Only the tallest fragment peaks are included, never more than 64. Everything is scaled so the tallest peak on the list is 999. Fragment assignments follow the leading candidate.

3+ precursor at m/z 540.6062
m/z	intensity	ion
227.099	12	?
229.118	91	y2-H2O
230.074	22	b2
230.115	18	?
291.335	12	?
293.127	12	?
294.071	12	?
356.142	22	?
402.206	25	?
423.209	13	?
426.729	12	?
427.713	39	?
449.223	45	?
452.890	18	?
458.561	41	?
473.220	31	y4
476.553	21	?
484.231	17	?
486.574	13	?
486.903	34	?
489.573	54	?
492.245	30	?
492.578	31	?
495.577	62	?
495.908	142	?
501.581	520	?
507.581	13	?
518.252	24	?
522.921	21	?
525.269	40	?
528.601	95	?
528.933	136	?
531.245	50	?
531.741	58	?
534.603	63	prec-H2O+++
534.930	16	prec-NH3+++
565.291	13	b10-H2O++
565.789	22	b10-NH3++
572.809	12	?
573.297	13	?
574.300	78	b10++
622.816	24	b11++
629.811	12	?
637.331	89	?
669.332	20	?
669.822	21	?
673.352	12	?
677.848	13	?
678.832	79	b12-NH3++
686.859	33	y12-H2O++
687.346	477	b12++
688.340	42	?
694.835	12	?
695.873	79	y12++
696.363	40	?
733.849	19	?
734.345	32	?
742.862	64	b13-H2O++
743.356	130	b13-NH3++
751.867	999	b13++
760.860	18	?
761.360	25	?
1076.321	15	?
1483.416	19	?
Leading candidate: NDMKVRKSSTPEEV
Probability correct: 0.90
Modifications: none | Elemental formula: C66H114N20O25S | Intensity explained: 52% | Cleavages seen: 5 of 13 | Species: Homo sapiens | Measured neutral mass: 1618.797 Da

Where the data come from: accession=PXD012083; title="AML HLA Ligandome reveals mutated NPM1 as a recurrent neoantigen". The biological material was derived from Homo sapiens. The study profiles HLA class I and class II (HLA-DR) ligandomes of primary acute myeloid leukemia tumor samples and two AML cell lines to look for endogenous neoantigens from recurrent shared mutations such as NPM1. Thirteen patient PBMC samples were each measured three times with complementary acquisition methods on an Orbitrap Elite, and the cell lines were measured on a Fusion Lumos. Sample details: material: peripheral blood mononuclear cells; clinical group: acute myeloid leukemia; extract: HLA-bound peptides (immunoprecipitation). No protease step here; the peptides were measured undigested. Fragmentation: CID.